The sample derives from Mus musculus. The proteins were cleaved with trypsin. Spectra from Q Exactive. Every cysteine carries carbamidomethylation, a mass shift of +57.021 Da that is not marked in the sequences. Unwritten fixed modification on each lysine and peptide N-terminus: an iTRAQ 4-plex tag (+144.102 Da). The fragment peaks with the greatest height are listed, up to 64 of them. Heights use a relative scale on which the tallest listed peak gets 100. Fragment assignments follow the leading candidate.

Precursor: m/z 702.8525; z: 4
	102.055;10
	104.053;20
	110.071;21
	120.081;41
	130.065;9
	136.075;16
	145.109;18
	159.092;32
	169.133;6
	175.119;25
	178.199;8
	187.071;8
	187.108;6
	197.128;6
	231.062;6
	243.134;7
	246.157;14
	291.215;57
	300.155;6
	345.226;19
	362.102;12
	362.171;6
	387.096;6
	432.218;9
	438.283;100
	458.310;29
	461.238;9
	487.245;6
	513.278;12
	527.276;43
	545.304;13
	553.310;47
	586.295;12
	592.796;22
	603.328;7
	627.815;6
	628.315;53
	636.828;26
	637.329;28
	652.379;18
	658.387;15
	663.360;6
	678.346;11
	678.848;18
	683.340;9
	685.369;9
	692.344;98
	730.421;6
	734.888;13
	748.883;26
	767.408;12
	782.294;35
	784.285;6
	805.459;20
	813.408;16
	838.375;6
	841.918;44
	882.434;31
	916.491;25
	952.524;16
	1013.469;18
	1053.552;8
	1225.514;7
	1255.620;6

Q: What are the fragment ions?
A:
- 291.215: y(1) +K
- 438.283: y(2) +F
- 553.310: y(3) +D
- 652.379: y(4) +V
- 767.408: y(5) +D
- 882.434: y(6) +D
- 1013.469: y(7) +M
- 246.157: b(1) +T
- 345.226: b(2) +V
- 458.310: b(3) +L
- 730.421: b(6) +SAN
- 916.491: b(8) +AD
- 1053.552: b(9) +H
- 527.276: b(9)²⁺
- 592.796: b(10)²⁺ +M
- 1255.620: b(11) +A
- 628.315: b(11)²⁺
- 692.344: b(12)²⁺ +Q
- 748.883: b(13)²⁺ +I
- 813.408: b(14)²⁺ +E
- 841.918: b(15)²⁺ +G
- 683.340: b(12)-H2O²⁺
- 187.071: internal AD
- 231.062: internal DD
- 243.134: internal IE
- 300.155: internal IEG
- 362.102: internal MDD
- 362.171: internal VDF
- 102.055: imm. E
- 104.053: imm. M
- 110.071: imm. H
- 120.081: imm. F
- 145.109: tag ion

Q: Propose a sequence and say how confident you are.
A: TVLSANADHMAQIEGLMDDVDFK
P(correct): 99%

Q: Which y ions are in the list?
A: y1, y2, y3, y4, y5, y6 and y7.

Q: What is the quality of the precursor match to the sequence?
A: A theoretical m/z of 702.8501 puts the error at +3.4 ppm.

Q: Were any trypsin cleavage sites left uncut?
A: Missed sites: 0.